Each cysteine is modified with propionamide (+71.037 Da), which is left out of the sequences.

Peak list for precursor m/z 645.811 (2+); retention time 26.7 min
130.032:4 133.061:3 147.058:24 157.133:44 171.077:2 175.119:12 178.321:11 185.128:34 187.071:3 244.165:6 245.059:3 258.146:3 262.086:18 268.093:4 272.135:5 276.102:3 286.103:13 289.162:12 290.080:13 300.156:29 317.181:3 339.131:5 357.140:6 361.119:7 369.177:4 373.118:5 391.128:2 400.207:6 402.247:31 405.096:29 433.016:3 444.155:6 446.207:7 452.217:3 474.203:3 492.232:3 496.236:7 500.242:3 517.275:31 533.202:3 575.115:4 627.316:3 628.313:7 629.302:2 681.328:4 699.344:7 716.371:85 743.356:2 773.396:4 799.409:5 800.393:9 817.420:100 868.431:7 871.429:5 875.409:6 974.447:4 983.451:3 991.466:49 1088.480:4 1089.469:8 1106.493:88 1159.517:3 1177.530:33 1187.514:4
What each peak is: 175.12 [y1 +R]; 289.16 [y2 +N]; 402.25 [y3 +L]; 517.28 [y4 +D]; 716.37 [y6 +AQ]; 817.42 [y7 +T]; 991.47 [y8 +C]; 496.24 [y8++]; 1106.49 [y9 +D]; 1177.53 [y10 +A]; 185.13 [b2 +LA]; 300.16 [b3 +D]; 474.20 [b4 +C]; 272.14 [y2-NH3]; 627.32 [y5-H2O]; 628.31 [y5-NH3]; 699.34 [y6-NH3]; 799.41 [y7-H2O]; 800.39 [y7-NH3]; 400.21 [y7-H2O++]; 974.45 [y8-NH3]; 1088.48 [y9-H2O]; 1089.47 [y9-NH3]; 1159.52 [y10-H2O]; 157.13 [a2]; 446.21 [a4]; 187.07 [internal AD]; 262.09 [internal DC-CO]; 276.10 [internal CT]; 290.08 [internal DC]; 361.12 [internal ADC]; 373.12 [internal DCT-H2O]; 391.13 [internal DCT]
Hits:
1. LADCTAQDLNR 0.99
Mods: only the fixed ones
Molecular formula: C51H87N17O20S
Theoretical neutral mass: 1289.6034 Da
Explained intensity: 79%
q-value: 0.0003

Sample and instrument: Conditions of this sample: organism: Arabidopsis thaliana; material: recombinant DMC1 protein purified from Escherichia coli; treatment: in vitro ubiquitination assay. The digesting enzyme was trypsin. MS/MS acquired on Orbitrap Fusion Lumos.